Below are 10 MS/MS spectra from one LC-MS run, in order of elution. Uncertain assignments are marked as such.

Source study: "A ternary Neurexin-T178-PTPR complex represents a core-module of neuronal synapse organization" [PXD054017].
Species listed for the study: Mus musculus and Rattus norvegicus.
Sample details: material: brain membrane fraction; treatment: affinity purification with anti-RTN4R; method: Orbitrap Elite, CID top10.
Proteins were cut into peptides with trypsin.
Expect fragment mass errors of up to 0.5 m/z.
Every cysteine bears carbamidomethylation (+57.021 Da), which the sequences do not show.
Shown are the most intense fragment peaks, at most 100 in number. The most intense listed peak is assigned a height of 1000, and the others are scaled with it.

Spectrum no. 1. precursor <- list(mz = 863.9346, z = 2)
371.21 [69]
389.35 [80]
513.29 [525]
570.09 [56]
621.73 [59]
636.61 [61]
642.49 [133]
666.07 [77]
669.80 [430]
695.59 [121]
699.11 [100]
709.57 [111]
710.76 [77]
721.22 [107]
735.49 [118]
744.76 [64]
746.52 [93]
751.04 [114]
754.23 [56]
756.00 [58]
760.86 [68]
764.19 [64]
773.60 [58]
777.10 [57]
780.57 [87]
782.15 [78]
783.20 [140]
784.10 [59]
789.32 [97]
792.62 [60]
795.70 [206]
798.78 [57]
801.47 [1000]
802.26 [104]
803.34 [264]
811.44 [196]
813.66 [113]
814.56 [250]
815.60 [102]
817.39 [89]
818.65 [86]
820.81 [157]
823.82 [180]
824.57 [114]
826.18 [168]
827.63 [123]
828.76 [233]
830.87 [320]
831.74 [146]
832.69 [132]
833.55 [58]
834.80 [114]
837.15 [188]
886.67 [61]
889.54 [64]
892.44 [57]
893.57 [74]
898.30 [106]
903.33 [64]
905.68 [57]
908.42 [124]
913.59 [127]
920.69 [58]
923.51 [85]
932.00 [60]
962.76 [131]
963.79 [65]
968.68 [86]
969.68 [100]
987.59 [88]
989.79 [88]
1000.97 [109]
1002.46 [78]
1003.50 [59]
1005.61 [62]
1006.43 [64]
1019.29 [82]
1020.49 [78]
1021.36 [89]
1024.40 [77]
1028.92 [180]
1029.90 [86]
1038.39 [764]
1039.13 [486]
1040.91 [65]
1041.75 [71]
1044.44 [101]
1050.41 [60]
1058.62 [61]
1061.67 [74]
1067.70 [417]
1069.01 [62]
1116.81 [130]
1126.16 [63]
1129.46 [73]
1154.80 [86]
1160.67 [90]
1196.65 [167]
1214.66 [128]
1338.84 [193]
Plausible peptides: {"[Formyl]-TSTAPSSPGVDSVPLQR": "65%", "TS[Formyl]TAPSSPGVDSVPLQR": "15%", "T[Formyl]STAPSSPGVDSVPLQR": "5%", "none of these": "15%"}
Peak labels under the best match: b(4)-H2O (371.21); b(4) (389.35); y(4) (513.29); b(7)-H2O (642.49); y(13)++ (669.80); y(15)++ (756.00); y(7) or b(9) (814.56); y(8) or b(10) (913.59); y(10) (1067.70); y(11) (1154.80); b(13)-H2O (1196.65); b(13) (1214.66); y(13) (1338.84)

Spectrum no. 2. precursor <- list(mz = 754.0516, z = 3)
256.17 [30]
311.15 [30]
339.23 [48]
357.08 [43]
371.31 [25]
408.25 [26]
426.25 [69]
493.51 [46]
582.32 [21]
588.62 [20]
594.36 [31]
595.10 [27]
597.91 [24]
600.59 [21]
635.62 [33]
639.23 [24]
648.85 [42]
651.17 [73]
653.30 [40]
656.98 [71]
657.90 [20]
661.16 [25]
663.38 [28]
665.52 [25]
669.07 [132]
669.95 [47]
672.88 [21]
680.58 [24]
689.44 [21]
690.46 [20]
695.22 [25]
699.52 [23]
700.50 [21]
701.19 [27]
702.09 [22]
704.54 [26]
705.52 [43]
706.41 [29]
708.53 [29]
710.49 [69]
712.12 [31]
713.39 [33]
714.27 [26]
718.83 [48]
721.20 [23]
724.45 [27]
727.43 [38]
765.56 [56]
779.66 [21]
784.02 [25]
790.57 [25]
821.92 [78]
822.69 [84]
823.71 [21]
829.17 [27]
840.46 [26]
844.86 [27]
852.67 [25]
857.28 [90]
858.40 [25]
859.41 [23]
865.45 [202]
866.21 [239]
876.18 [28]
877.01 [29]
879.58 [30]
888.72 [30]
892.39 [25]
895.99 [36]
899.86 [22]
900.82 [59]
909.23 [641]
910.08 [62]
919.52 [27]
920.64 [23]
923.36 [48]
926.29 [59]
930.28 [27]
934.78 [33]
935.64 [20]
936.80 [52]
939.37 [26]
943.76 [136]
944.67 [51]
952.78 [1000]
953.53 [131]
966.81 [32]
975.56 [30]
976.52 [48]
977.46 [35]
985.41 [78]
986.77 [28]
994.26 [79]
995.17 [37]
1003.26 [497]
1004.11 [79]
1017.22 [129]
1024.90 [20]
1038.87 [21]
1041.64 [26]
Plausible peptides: {"[Formyl]-NLTSSSLNDISDKPEKDQLK": "85%", "none of these": "15%"}
Modified residues: formylation on the N-terminus | Calculated mass: 2259.1230 Da | Order taken from the database: N1-L2, S6-K13, P14-K20
Peak labels: b(2) (256.17); y(18)+++ (669.07); y(7) (857.28); y(7) isotope (858.40); y(15)++ (865.45); y(16)++ (909.23); y(17)-H2O++ (943.76); y(17)++ (952.78); y(18)++ (1003.26)

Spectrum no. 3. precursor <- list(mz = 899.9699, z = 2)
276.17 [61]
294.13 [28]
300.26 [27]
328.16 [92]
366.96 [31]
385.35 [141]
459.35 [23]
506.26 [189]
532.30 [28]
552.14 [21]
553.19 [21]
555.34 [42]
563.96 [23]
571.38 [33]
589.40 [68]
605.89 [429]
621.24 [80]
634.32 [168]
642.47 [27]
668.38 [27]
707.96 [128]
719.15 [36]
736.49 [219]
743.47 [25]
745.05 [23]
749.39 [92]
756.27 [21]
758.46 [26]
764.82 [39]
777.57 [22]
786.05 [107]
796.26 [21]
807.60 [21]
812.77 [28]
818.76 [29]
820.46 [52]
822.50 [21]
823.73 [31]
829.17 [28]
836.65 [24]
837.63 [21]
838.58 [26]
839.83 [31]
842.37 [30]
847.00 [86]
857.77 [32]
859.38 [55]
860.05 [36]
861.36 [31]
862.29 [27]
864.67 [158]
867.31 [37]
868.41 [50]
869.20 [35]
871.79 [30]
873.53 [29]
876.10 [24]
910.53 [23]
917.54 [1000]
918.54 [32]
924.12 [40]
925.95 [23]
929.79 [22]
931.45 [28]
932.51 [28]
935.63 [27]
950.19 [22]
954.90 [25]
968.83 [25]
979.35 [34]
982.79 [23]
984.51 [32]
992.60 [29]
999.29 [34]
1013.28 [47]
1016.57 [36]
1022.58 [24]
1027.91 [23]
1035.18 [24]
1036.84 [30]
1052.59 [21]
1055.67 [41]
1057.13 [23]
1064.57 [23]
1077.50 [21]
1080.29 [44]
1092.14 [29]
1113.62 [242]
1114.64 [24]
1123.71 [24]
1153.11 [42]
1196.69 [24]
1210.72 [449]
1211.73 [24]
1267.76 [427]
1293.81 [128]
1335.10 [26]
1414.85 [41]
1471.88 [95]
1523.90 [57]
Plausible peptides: {"[Formyl]-SLVGFGPPVPAKDTETR": "90%"}
Modified residues: formylation on the N-terminus | Calculated mass: 1797.9261 Da | Order taken from the database: S1-L2, T14-E15, T16-R17
Peak labels: y(2) (276.17); a(3) (300.26); b(3) (328.16); b(4) (385.35); y(4) (506.26); b(5) (532.30); b(6)-H2O (571.38); b(6) (589.40); y(11)++ (605.89); y(5) (621.24); y(12)++ (634.32); b(7)-H2O (668.38); y(13)++ (707.96); y(14)++ (736.49); y(6) (749.39); y(15)++ (786.05); y(7) (820.46); b(9)-H2O (864.67); y(8) (917.54); y(8) isotope (918.54); y(9) (1016.57); y(10) (1113.62); y(10) isotope (1114.64); y(11) (1210.72); y(11) isotope (1211.73); y(12) (1267.76); b(13) (1293.81); y(13) (1414.85); y(14) (1471.88); b(15) (1523.90)

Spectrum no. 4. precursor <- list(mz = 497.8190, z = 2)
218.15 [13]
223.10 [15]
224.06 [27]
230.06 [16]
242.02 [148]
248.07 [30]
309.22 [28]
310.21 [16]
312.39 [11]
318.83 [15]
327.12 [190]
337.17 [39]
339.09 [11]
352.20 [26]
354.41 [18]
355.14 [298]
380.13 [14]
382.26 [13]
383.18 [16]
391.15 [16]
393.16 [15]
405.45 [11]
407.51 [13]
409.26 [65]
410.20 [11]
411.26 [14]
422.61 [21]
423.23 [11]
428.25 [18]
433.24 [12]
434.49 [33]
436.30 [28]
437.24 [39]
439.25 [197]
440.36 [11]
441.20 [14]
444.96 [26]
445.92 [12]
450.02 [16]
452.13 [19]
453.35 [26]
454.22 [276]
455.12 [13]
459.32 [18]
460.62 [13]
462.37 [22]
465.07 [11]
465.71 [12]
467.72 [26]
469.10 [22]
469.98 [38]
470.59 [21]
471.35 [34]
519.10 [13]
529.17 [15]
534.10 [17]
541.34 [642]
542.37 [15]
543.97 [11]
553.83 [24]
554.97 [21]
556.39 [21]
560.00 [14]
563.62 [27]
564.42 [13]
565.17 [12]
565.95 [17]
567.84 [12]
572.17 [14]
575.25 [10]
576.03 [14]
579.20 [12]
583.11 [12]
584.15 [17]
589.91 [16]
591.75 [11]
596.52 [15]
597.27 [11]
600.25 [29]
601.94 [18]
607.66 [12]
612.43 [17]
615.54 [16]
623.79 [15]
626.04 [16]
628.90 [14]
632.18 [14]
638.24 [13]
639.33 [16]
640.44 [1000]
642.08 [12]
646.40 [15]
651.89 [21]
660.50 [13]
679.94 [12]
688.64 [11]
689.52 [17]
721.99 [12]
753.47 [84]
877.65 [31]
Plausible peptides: {"[Formyl]-VNIVPILAK": "80%", "[Formyl]-VNIVPLIAK": "5%", "none of these": "15%"}
Peak labels under the best match: b(2)-H2O (224.06); b(2) (242.02); a(3) (327.12); b(3)-H2O (337.17); b(3) (355.14); b(4)-H2O (436.30); b(4)-NH3 (437.24); b(4) (454.22); b(4) isotope (455.12); y(5) (541.34); y(5) isotope (542.37); y(6) (640.44); y(7) (753.47)

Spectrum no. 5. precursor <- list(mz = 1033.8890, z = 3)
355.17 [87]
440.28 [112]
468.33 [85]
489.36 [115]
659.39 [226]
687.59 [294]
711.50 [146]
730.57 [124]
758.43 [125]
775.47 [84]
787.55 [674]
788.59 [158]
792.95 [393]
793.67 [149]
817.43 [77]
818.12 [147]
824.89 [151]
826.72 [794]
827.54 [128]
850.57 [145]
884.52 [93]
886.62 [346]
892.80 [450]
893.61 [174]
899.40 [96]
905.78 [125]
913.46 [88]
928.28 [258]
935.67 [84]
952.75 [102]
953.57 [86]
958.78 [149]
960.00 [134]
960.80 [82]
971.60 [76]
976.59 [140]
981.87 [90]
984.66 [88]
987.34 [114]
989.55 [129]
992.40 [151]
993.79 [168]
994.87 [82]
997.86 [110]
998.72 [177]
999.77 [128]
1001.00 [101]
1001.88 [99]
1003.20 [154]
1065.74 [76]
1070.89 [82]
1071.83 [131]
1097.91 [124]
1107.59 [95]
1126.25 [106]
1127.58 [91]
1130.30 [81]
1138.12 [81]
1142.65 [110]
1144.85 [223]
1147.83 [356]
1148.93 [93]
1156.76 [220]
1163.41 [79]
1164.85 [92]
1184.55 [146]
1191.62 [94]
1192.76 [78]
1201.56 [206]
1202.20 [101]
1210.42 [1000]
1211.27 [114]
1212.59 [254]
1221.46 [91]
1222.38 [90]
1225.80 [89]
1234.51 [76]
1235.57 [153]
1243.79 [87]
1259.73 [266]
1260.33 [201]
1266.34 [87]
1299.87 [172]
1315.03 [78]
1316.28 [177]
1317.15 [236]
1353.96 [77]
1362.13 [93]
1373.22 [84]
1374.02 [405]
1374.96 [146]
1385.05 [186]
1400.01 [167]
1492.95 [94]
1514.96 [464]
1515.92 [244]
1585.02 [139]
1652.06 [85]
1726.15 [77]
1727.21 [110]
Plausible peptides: {"AKLLGFGSALLDNVDPNPENFVGAGIIQTK selected as M+1": "98%"}
Modified residues: none | Calculated mass: 3097.6448 Da | Order taken from the database: A1-F6, A9-L10, D12-V14, P16-N17, P18-E19, N20-F21, G25-I26, I27-K30
Peak labels: y(4) (489.36); y(6) (659.39); b(7) (687.59); y(7) (730.57); y(8) (787.55); y(8) isotope (788.59); y(15)++ (792.95); y(16)++ (850.57); y(9) (886.62); b(10) (958.78); b(19)++ (976.59); b(11) (1071.83); y(11) (1147.83); y(11) isotope (1148.93); b(22)++ (1156.76); y(22)++ (1163.41); y(24)++ (1235.57); y(13) (1374.02); y(13) isotope (1374.96); b(14) (1400.01); b(15) (1514.96); b(15) isotope (1515.92); y(15) (1585.02); b(17) (1726.15)

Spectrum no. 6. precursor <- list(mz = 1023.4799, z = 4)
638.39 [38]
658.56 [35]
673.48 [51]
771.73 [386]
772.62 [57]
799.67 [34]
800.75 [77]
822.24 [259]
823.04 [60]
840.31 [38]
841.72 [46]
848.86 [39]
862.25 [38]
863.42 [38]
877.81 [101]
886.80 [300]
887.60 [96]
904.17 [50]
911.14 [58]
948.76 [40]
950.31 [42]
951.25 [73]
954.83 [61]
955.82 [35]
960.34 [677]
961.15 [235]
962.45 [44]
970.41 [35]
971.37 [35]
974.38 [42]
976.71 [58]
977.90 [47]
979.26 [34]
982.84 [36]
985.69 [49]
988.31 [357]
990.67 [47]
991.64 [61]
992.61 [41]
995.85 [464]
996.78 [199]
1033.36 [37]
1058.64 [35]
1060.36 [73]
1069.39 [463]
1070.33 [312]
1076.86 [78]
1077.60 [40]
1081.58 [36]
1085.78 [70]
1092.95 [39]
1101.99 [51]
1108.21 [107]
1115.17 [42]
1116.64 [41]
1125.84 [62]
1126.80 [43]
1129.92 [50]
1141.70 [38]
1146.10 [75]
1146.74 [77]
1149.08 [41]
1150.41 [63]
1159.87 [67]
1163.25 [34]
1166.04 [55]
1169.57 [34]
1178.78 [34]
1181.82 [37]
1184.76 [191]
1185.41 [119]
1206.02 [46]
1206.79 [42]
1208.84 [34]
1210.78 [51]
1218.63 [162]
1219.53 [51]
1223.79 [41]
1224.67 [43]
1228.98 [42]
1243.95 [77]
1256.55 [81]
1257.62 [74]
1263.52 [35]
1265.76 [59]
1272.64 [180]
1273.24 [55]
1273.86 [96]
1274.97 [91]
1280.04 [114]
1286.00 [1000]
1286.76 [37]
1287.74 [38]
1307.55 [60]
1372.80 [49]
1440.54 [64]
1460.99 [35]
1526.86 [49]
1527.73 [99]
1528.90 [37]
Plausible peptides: {"SFSDTDDLETVHESDCIFAFETPEIFRPEGILSQR selected as M+3": "85%", "none of these": "15%"}
Modified residues: only the fixed ones | Calculated mass: 4086.8793 Da | Order taken from the database: S1-S3, D4-I17, A19-F20, P23-E29, G30-R35
Peak labels: y(6) (673.48); y(13)++ (771.73); y(14)++ (822.24); y(15)++ (886.80); y(24)+++ or y(16)++ (960.34); y(17)++ (995.85); y(18)++ (1069.39); y(32)+++ (1256.55)

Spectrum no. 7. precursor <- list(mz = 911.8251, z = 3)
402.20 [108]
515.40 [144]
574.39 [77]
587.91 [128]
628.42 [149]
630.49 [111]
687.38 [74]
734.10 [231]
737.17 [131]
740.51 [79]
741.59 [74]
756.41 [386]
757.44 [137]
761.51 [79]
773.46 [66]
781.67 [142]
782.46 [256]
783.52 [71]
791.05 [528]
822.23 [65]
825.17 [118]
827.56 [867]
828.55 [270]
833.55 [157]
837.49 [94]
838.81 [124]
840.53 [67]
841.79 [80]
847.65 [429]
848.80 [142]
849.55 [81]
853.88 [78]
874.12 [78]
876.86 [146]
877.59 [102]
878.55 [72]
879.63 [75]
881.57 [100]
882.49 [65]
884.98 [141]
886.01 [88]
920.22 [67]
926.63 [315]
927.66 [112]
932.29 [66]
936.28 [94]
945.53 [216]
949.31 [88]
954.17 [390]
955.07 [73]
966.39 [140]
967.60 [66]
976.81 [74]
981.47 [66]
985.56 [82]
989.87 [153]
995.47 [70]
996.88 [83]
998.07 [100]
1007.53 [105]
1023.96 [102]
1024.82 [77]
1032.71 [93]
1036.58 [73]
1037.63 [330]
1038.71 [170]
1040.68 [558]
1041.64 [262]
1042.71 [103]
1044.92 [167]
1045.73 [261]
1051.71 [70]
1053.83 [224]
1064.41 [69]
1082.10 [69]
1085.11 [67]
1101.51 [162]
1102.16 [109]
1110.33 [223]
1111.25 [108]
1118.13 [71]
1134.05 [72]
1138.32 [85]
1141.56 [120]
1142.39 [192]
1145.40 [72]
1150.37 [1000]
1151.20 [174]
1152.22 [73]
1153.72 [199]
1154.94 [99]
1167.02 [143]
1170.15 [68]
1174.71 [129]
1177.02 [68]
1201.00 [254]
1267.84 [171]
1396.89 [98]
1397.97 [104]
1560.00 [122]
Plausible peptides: {"[Formyl]-TGFTPLHIAAHYENLNVAQLLLNR": "65%", "T[Formyl]GFTPLHIAAHYENLNVAQLLLNR": "10%", "none of these": "25%"}
Peak labels under the best match: y(3) (402.20); y(4) (515.40); b(11)++ (587.91); y(5) (628.42); b(13)++ (734.10); y(6) (756.41); y(6) isotope (757.44); b(7) (782.46); b(7) isotope (783.52); b(14)++ (791.05); y(7) (827.56); y(7) isotope (828.55); b(15)++ (847.65); b(8)-H2O (877.59); b(8)-H2O isotope (878.55); y(15)++ (884.98); y(16)++ (920.22); y(8) (926.63); y(8) isotope (927.66); b(17)++ (954.17); y(17)++ (976.81); b(18)++ (989.87); b(10) (1037.63); b(10) isotope (1038.71); y(9) (1040.68); y(9) isotope (1041.64); b(19)++ (1053.83); b(20)++ (1110.33); y(20)++ (1150.37); y(10) (1153.72); b(11) (1174.71); y(21)++ (1201.00); y(11) (1267.84); y(12) (1396.89); y(12) isotope (1397.97); y(13) (1560.00)

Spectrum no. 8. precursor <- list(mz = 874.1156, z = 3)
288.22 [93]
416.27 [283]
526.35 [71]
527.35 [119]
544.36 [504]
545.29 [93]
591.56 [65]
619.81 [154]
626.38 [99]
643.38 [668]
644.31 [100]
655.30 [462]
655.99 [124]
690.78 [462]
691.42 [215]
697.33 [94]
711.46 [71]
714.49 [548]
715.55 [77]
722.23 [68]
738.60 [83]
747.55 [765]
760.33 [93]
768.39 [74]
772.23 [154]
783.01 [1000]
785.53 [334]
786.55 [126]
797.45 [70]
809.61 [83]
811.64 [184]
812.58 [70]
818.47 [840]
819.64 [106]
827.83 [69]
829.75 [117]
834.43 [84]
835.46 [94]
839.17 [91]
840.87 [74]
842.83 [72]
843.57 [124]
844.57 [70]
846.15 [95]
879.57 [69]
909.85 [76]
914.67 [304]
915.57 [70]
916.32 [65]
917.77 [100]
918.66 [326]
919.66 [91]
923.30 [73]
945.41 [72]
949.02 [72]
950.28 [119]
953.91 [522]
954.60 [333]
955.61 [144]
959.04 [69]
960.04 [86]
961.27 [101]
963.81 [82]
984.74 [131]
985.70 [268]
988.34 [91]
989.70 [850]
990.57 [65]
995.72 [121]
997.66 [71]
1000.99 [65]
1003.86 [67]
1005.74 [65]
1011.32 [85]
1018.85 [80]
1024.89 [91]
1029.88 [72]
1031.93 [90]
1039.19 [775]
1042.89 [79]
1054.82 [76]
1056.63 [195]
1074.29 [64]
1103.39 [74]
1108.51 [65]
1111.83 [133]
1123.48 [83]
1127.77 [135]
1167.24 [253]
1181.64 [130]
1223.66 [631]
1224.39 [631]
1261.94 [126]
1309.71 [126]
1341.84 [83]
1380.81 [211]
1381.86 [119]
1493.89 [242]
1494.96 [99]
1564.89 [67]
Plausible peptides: {"[Formyl]-TSVAQTHLEDAGAAIAAAEAAVQQLR": "45%", "TSVAQT[Formyl]HLEDAGAAIAAAEAAVQQLR": "20%", "TS[Formyl]VAQTHLEDAGAAIAAAEAAVQQLR": "15%", "T[Formyl]SVAQTHLEDAGAAIAAAEAAVQQLR": "10%", "none of these": "10%"}
Peak labels under the best match: y(2) (288.22); y(3) (416.27); y(4)-H2O (526.35); y(4)-NH3 (527.35); y(4) (544.36); y(4) isotope (545.29); b(11)++ (591.56); b(12)++ (619.81); y(5)-NH3 (626.38); y(5) (643.38); y(5) isotope (644.31); b(13)++ (655.30); b(14)++ (690.78); y(15)-H2O++ (711.46); y(6) (714.49); y(6) isotope (715.55); b(15)-H2O++ (738.60); b(15)++ (747.55); b(16)++ (783.01); y(7) (785.53); y(7) isotope (786.55); b(17)-H2O++ (809.61); b(17)++ (818.47); y(8) (914.67); y(8) isotope (915.57); b(19)++ (918.66); b(20)++ (953.91); y(9) (985.70); b(21)++ (989.70); b(9) (995.72); b(22)++ (1039.19); y(10) (1056.63); b(23)++ (1103.39); y(11) (1127.77); b(24)++ (1167.24); b(11) (1181.64); b(25)++ (1223.66); b(13) (1309.71); b(14) (1380.81); b(14) isotope (1381.86); b(15) or y(16)-NH3 (1493.89); b(16) (1564.89)

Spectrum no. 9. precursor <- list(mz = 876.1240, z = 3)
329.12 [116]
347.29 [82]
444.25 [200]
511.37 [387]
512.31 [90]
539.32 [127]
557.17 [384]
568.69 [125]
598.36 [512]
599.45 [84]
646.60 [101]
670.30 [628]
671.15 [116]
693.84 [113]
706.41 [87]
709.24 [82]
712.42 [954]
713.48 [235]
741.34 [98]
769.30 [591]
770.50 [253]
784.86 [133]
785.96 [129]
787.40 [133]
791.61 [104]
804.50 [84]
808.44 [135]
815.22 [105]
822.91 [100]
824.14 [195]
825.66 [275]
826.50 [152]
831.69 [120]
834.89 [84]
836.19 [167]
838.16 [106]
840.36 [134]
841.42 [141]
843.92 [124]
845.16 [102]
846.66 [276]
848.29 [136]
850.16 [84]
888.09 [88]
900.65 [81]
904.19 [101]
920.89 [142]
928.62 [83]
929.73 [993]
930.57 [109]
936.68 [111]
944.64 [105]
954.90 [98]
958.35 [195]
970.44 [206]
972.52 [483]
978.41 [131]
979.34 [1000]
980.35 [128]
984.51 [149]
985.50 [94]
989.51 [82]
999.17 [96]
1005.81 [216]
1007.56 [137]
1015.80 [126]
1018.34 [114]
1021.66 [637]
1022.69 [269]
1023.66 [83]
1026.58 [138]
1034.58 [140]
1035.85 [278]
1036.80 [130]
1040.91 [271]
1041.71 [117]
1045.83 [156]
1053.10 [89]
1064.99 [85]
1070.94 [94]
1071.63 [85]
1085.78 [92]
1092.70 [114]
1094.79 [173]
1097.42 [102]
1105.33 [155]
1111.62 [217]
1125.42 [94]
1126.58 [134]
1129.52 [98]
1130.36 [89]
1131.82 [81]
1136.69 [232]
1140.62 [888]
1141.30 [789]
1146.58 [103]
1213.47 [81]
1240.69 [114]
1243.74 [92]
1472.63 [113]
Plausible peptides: {"[Formyl]-FGNPLLVQDVESYDPVLNPVLNR": "90%"}
Modified residues: formylation on the N-terminus | Calculated mass: 2625.3439 Da | Order taken from the database: F1-N3, Q8-V10, S12-Y13, P15-V16, P19-R23
Peak labels: b(3)-H2O (329.12); b(4) (444.25); y(9)++ (511.37); b(5)-H2O (539.32); b(5) (557.17); y(5) (598.36); y(5) isotope (599.45); b(6) (670.30); b(6) isotope (671.15); y(12)++ (693.84); y(6) (712.42); y(6) isotope (713.48); b(7) (769.30); b(7) isotope (770.50); y(7) (825.66); y(7) isotope (826.50); y(16)++ (929.73); y(17)++ (979.34); a(9) (984.51); y(9) (1021.66); y(9) isotope (1022.69); y(18)++ (1035.85); b(10) (1111.62); y(10) (1136.69); y(20)++ (1140.62); b(11) (1240.69)

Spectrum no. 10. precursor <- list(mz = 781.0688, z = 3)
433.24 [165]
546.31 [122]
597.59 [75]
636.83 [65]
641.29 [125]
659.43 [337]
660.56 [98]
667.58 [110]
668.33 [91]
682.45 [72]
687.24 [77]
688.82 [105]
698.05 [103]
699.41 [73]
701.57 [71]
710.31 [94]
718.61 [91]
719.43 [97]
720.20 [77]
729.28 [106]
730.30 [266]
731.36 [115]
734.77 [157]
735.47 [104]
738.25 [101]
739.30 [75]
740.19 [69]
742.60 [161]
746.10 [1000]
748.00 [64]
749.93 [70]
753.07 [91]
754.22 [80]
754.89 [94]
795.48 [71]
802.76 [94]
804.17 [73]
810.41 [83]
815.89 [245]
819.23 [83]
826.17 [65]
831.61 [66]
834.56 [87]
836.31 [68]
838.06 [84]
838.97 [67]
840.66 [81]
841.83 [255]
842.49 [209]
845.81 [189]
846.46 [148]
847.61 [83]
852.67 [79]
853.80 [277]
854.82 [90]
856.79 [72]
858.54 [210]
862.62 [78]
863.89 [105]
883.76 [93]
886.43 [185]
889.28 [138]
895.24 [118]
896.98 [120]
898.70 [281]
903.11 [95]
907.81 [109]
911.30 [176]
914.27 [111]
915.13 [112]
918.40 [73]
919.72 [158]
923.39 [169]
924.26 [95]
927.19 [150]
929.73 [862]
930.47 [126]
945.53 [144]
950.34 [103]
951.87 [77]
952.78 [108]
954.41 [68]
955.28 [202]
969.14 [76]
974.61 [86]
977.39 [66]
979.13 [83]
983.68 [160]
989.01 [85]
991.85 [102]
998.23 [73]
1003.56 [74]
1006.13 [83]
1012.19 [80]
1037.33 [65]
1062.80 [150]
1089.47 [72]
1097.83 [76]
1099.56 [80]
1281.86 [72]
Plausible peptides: {"[Formyl]-DGADIHSDLFISIAQAILGGTAK": "55%", "DGADIHS[Formyl]DLFISIAQAILGGTAK": "5%", "none of these": "40%"}
Peak labels under the best match: y(5) (433.24); y(6) (546.31); y(7) (659.43); y(7) isotope (660.56); b(13)-H2O++ (698.05); b(14)++ (742.60); b(16)++ (841.83); y(9) (858.54); b(17)++ (898.70); y(10) (929.73); b(18)++ (955.28); b(19)++ (983.68); b(20)++ (1012.19)